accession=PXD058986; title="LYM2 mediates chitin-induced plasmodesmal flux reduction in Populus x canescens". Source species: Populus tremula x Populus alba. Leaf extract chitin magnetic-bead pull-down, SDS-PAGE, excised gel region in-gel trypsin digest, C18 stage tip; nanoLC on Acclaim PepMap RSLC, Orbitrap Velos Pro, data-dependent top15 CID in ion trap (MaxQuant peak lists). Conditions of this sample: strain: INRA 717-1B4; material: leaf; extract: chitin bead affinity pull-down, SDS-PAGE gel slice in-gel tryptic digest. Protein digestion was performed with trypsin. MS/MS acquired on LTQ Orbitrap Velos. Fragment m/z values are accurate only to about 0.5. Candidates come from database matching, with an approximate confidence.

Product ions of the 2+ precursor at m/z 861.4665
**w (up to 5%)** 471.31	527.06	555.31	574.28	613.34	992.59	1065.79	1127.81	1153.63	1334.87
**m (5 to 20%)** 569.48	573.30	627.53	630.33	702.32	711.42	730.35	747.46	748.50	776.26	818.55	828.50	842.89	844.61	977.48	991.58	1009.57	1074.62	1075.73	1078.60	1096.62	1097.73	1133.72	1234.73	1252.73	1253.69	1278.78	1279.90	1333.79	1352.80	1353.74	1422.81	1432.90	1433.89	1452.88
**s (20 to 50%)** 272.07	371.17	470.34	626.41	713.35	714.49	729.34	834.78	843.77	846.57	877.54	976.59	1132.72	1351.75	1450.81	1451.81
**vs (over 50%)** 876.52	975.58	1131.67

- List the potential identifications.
  LGEGSFGVVYSGVVVPR
Reliability: 99%

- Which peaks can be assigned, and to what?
  371.17: y3
470.34: y4
569.48: y5
626.41: y6
713.35: y7
876.52: y8
975.58: y9
1074.62: y10
1131.67: y11
1278.78: y12
747.46: b8
846.57: b9
1009.57: b10
1096.62: b11
1153.63: b12
1252.73: b13
1351.75: b14
1450.81: b15
573.30: b6-18
630.33: b7-18
729.34: b8-18
828.50: b9-18
991.58: b10-18
1078.60: b11-18
1234.73: b13-18
1333.79: b14-18
272.07: y2 or a3
471.31: y4 M+1
627.53: y6 M+1
714.49: y7 M+1
730.35: b8-18 M+1
748.50: b8 M+1
877.54: y8 M+1
976.59: y9 M+1
992.59: b10-18 M+1
1075.73: y10 M+1
1097.73: b11 M+1
1132.72: y11 M+1
1253.69: b13 M+1
1279.90: y12 M+1
1334.87: b14-18 M+1
1352.80: b14 M+1
1451.81: b15 M+1